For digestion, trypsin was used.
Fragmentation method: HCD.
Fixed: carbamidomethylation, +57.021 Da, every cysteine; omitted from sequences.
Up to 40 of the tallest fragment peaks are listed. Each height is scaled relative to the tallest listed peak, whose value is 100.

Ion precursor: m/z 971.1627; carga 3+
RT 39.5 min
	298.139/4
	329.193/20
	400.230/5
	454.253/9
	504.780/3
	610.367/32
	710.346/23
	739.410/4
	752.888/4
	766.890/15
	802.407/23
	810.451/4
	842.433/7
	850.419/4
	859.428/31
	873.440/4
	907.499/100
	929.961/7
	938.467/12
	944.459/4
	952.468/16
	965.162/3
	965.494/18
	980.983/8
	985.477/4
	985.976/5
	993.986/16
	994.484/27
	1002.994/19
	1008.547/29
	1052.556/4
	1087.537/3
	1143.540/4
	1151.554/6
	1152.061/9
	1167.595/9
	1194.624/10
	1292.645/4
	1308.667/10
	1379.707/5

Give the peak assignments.
y3+ (329.193) | y4+ (400.230) | y6+ (610.367) | y7+ (739.410) | y8+ (810.451) | y9+ (907.499) | y9++ (454.253) | y10+ (1008.547) | y10++ (504.780) | y11+ (1194.624) | y12+ (1308.667) | y13+ (1379.707) | b7+ (842.433) | b10+ (1167.595) | b12++ (710.346) | b13++ (766.890) | b14++ (802.407) | b15++ (859.428) | b16++ (952.468) | b17++ (1002.994) | b20++ (1151.554) | b15-H2O++ (850.419) | b17-H2O++ (993.986) | b17-NH3++ (994.484) | p-H2O+++ (965.162) | p-NH3+++ (965.494) | int(PAQ[+0.9840]) (298.139) | b20++ 13C (1152.061)

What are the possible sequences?
LEQEVSRPIDHDLANWTPAQ[+0.9840]PLAPGR (prob. 99%)

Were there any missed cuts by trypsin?
Zero missed sites.

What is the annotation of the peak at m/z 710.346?
mz=710.346; ion=b12++; description=the first 12 residues (LEQEVSRPIDHD), charge 2+

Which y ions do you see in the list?
y3, y4, y6, y7, y8, y9, y10, y11, y12 and y13.